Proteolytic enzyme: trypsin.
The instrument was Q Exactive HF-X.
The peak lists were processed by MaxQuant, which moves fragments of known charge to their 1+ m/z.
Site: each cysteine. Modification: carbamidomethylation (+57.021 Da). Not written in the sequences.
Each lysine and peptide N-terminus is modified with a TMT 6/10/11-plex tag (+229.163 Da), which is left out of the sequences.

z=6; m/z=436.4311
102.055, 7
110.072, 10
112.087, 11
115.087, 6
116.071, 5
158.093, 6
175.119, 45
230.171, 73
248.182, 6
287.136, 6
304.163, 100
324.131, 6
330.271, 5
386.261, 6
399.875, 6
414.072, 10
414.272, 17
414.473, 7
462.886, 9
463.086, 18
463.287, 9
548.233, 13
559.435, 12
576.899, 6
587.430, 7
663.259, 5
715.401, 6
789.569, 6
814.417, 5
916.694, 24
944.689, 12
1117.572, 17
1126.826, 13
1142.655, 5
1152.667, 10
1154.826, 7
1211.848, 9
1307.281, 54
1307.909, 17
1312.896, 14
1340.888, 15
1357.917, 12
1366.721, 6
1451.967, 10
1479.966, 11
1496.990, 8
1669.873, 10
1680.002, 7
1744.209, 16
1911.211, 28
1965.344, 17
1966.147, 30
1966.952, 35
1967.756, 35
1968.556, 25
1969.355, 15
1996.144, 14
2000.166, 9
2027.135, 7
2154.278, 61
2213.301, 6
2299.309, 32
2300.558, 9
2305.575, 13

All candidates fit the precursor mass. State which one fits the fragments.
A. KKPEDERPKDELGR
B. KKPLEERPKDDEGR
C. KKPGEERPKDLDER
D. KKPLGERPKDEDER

D; KKPLGERPKDEDER. In terms of matched b and y ions, the counts are 5 for A, 6 for B, 6 for C and 13 for D.

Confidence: 99%
Peak identities: 175.119 = y1, 304.163 = y2, 548.233 = y4, 663.259 = y5, 1117.572 = y7, 1669.873 = y12, 2027.135 = y13, 587.430 = b1, 944.689 = b2, 1154.826 = b4, 1211.848 = b5, 1340.888 = b6, 1496.990 = b7, 158.093 = y1-NH3, 287.136 = y2-NH3, 1479.966 = b7-NH3, 559.435 = a1, 916.694 = a2, 1126.826 = a4, 1312.896 = a6, 1307.281 = p++, 814.417 = PKDED internal, 102.055 = immonium E, 112.087 = immonium R-NH3, 230.171 = cleaved tag